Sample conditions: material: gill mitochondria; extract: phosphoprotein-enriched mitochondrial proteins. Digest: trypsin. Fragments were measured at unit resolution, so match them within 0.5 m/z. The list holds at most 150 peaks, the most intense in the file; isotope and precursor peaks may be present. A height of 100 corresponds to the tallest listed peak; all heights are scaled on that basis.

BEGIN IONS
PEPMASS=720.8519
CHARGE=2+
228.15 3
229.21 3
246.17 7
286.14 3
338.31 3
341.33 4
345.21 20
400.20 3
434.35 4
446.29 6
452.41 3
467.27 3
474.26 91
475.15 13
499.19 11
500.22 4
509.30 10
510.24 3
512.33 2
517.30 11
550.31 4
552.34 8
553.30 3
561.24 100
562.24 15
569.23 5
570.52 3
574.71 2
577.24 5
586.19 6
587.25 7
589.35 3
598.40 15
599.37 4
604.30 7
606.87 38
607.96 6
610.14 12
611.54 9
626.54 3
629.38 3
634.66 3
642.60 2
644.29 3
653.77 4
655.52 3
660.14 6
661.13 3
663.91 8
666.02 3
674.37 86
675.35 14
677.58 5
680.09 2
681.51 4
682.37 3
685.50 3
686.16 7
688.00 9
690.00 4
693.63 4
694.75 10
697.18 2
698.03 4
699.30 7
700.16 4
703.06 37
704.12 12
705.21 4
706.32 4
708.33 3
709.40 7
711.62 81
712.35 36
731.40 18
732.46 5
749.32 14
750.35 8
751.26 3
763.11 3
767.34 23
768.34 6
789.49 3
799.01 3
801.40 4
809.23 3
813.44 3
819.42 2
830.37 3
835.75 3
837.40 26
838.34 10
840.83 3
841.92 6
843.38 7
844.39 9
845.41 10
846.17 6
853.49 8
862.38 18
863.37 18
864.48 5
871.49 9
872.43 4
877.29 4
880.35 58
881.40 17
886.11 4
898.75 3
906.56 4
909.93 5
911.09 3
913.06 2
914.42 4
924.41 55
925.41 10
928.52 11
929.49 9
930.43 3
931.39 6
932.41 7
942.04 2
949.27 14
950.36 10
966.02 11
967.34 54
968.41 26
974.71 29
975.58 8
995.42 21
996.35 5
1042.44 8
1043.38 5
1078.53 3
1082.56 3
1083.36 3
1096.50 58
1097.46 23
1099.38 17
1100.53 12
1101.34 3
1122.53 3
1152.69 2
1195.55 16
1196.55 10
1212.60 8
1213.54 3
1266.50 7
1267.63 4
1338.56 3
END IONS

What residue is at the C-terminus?
R = arginine.

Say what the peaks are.
b3 at 345.21, y4 at 474.26, y4 13C at 475.15, b5-H2O at 499.19, b5 at 517.30, y5 at 561.24, y5 13C at 562.24, b6-H2O at 586.19, b6-NH3 at 587.25, y11²⁺ at 598.40, b6 at 604.30, y6 at 674.37, y6 13C at 675.35, parent-H2O²⁺ at 711.62, b7-H2O at 749.32, b7-H2O 13C at 750.35, b7 at 767.34, b7 13C at 768.34, y7-H2O at 819.42, y7 at 837.40, y7 13C at 838.34, b8-H2O at 862.38, b8 at 880.35, b8 13C at 881.40, y8 at 924.41, y8 13C at 925.41, b9 at 967.34, b9 13C at 968.41, y9 at 995.42, y9 13C at 996.35, y10-H2O at 1078.53, y10 at 1096.50, y10 13C at 1097.46, y11 at 1195.55, y11 13C at 1196.55, b12 at 1266.50, b12 13C at 1267.63

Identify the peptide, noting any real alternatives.
* NMVTASYISPAMR (0.99)

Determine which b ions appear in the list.
b3, b5, b6, b7, b8, b9 and b12.